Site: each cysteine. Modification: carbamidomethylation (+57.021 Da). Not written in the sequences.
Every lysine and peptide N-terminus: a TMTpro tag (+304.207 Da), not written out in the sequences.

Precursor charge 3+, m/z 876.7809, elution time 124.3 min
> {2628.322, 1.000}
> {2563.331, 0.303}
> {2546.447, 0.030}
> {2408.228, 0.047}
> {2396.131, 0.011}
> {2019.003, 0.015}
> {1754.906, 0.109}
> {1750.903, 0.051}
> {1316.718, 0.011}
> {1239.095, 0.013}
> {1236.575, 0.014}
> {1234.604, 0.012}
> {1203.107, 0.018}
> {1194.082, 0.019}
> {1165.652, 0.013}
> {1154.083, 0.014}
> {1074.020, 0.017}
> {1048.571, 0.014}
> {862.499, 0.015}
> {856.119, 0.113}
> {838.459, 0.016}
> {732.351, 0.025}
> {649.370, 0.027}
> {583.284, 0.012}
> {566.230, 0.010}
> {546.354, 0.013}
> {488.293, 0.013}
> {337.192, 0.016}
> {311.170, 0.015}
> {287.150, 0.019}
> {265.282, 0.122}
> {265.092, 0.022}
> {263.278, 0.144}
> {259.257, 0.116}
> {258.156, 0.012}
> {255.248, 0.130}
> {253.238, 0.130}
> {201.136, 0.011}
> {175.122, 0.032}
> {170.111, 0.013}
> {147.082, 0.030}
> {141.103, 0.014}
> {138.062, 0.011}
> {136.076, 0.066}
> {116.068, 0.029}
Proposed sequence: IQYELVDISQDNALRDEM[+15.9949]R - 90%
Molecular formula: C105[13C]7H183N29[15N]2O39S | Precursor error: +0.9 ppm | Matched intensity: 42% | Source protein: SH3 domain-binding glutamic acid-rich-like protein (Sh3bgrl3, G3I3D5) | Location: 33-51 | Taxon: Cricetulus griseus | Neutral mass: 2627.321 Da | Order not shown by the fragments: I1-Q2, Y3-E4, L5-D7, I8-R15, D16-E17
Annotation: 175.122 y1; 566.230 y4; 732.351 y12++; 546.354 b2; 838.459 b4; 1165.652 b7; 1154.083 b17++; 258.156 y2-CH4SO; 2628.322 prec; 136.076 imm. Y

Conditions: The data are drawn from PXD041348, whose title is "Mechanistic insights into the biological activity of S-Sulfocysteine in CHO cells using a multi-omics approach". Biological source: Cricetulus griseus. Sample details: run type: fraction series; strain: CHO-K1 GS; material: cells; extract: tryptic peptides, high pH reversed-phase fraction; fraction: fraction 2. Enzyme used for proteolysis: trypsin. The instrument was timsTOF Pro.